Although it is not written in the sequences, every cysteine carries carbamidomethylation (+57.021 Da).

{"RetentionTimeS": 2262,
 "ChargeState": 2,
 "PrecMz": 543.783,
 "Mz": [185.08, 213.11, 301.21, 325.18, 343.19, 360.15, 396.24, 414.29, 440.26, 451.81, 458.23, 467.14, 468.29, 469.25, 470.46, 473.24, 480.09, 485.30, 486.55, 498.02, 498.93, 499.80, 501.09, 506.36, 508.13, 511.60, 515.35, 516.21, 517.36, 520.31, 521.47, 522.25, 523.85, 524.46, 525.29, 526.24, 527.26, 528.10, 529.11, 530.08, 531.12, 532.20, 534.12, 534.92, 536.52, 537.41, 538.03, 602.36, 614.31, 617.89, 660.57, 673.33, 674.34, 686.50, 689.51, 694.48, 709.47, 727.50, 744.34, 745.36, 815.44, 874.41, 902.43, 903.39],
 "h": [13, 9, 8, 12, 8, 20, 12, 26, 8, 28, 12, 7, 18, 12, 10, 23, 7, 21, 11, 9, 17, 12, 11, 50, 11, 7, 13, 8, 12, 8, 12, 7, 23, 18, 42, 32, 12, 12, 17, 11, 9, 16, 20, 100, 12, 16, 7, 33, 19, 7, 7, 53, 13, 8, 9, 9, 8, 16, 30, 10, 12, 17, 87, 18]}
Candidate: AISAAAEIFHG
Posterior probability: 0.99
Other contenders: none found
Matched intensity: 56%; Bond coverage: 9 of 10; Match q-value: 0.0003; Precursor neutral mass: 1085.551 Da; Peptide ends: one end was not made by the enzyme
Peak labels:
  185.08 b2
  213.11 y2
  325.18 b4-18
  343.19 b4
  360.15 y3
  396.24 b5-18
  414.29 b5
  451.81 y9(2+)
  467.14 b6-18
  473.24 y4
  485.30 b6
  506.36 b10(2+)
  534.92 parent-18(2+)
  602.36 y5
  614.31 b7
  673.33 y6
  674.34 y6 13C
  709.47 b8-18
  727.50 b8
  744.34 y7
  745.36 y7 13C
  815.44 y8
  874.41 b9
  902.43 y9
  903.39 y9 13C

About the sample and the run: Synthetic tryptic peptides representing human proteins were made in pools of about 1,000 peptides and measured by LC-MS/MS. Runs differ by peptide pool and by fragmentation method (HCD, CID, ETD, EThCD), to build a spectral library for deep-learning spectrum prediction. Sample conditions: run type: standard; material: synthetic tryptic peptide pool. Measured on Orbitrap Fusion ETD (CID). Low-resolution MS/MS; allow 0.5 m/z on fragment masses. Sample: chemically synthesised peptides.